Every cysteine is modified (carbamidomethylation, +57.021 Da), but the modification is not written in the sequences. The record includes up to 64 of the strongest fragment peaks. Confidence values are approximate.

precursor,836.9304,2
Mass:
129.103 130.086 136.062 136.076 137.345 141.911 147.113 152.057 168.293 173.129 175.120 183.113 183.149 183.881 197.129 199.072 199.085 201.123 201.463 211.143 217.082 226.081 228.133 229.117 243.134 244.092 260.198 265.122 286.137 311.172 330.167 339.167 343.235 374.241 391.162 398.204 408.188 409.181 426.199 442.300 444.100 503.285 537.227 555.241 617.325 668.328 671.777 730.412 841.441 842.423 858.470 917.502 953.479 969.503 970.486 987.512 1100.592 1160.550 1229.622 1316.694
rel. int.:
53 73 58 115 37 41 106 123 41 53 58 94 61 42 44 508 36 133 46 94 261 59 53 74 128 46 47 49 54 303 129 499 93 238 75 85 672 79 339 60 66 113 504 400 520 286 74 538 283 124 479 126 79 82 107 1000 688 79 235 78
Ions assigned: y1-H2O = 129.103; y1-NH3 = 130.086; y1 = 147.113; internal-LS-CO = 173.129; internal-LS-H2O = 183.113; internal-SE-H2O = 199.072; internal-LS = 201.123; internal-SE = 217.082; b2-NH3 = 226.081; internal-NL = 228.133; internal-EL = 243.134; internal-NE = 244.092; y2 = 260.198; internal-LSE = 330.167; b3-NH3 = 339.167; y3 = 374.241; b4-NH3 = 426.199; y4 = 503.285; b5-NH3 = 555.241; y5 = 617.325; b6-NH3 = 668.328; y6 = 730.412; y7-NH3 = 841.441; y7 = 858.470; y8-H2O = 969.503; y8-NH3 = 970.486; y8 = 987.512; y9 = 1100.592; y10 = 1229.622
Best match: QNLSELEQLNENLK isolated at M+1 (65%) / Q(deam)NLSELEQLNENLK (20%)
Deamidation and a 13C precursor both add about 1 Da.
Species: Homo sapiens

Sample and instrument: The sample was taken from Homo sapiens. Note that fragmentation was by HCD.